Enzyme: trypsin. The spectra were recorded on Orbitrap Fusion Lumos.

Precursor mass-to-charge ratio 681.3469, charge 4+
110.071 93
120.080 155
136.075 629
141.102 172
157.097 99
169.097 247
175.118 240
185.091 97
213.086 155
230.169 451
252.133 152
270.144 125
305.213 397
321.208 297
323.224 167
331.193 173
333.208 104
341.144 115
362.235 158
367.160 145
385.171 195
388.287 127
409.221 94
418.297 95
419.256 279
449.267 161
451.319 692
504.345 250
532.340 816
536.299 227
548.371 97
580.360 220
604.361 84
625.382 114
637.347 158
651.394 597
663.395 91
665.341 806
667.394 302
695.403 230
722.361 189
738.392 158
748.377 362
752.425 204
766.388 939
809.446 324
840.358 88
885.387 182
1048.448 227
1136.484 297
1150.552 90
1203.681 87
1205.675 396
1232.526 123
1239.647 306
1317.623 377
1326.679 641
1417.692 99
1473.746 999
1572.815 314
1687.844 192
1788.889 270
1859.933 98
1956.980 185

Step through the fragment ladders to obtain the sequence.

The precursor ion (m/z 681.3469, charge 4+) has a neutral mass of 2721.358 Da.

From the C-terminus, the y series, with water plus one proton (19.018) as its origin:
y1 175.118: +156.100 = R
y? 1239.647: +1064.529 = an unresolved gap
y? 1326.679: +87.032 = S
y? 1473.746: +147.067 = F
y? 1572.815: +99.069 = V
y? 1687.844: +115.029 = D
y? 1788.889: +101.045 = T
y? 1859.933: +71.044 = A
y? 1956.980: +97.047 = P
Beyond the last y ion, up to the whole peptide (MH+): 765.39 = an unresolved gap

From a start of one proton (1.007), the b ions read from the N-terminal end:
b1 362.235: +361.228 = G with the terminal +304.21
b2 449.267: +87.032 = S
b3 536.299: +87.032 = S
b4 665.341: +129.042 = E
b5 766.388: +101.047 = T
b? 1150.552: +384.164 = an unresolved gap

The steps fix (tmtpro)-GSSETPATDVFS[gap 1064.529]R, where a mass stands for residues that they leave open.

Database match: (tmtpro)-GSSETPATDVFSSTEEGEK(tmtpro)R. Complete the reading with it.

1064.529: STEEGEK(tmtpro), 1064.531 by calculation
Total: 2721.359 Da calculated, 2721.358 Da from the precursor.

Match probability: 99%
Fragment ions: {"1473.746": "y10", "766.388": "b5", "665.341": "b4", "1326.679": "y9", "305.213": "tag ion", "748.377": "b5-H2O", "1572.815": "y11", "1239.647": "y8", "1788.889": "y13", "175.118": "y1", "536.299": "b3", "385.171": "internal PATD", "1687.844": "y12", "1956.980": "y15", "449.267": "b2", "637.347": "a4", "738.392": "a5", "362.235": "b1", "120.080": "immonium F", "252.133": "internal TPA-H2O", "270.144": "internal TPA", "1859.933": "y14", "1150.552": "b9"}